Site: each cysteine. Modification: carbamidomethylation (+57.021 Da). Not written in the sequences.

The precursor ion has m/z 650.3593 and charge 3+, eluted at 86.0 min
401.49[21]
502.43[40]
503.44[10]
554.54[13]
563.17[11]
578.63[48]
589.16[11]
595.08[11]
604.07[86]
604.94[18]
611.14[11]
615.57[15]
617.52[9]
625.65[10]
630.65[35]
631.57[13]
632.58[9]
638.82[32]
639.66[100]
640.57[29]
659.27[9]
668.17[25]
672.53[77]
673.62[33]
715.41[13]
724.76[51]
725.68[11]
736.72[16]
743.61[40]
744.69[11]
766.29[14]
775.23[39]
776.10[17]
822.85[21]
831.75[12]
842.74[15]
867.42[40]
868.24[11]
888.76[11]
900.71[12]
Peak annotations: 401.49 [y3]; 502.43 [y4]; 503.44 [y4 M+1]; 554.54 [b10^2+]; 578.63 [y16^3+]; 595.08 [b11-H2O^2+]; 604.07 [b11^2+]; 615.57 [y5]; 630.65 [b12-H2O^2+]; 639.66 [b12^2+]; 668.17 [b13^2+]; 672.53 [y6]; 673.62 [y6 M+1]; 724.76 [b14^2+]; 743.61 [y7]; 744.69 [y7 M+1]; 775.23 [b15^2+]; 831.75 [b16^2+]; 842.74 [y8]; 867.42 [y16^2+]
Leading candidate: DTPALHMPPFVAGLTLLR, high, 99%
Modified residues: none
Calculated mass: 1948.0604 Da
Precursor error: -2.2 ppm
Matched intensity: 72%
Source protein: Protein phosphatase 1 regulatory subunit 17 (Ppp1r17, Q9Z2E4)
Observed mass: 1948.056 Da
Residues the ladder does not order: D1-T2, P3-F10, L17-R18

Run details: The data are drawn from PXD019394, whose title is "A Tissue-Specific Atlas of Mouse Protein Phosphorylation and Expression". Material from Mus musculus was analysed. Sample details: run type: fraction series; material: brain; extract: whole proteome, in-gel tryptic digest; fraction: 11. The enzyme used for digestion was trypsin. Acquisition: CID on LTQ Orbitrap. Low-resolution MS/MS; allow 0.5 m/z on fragment masses.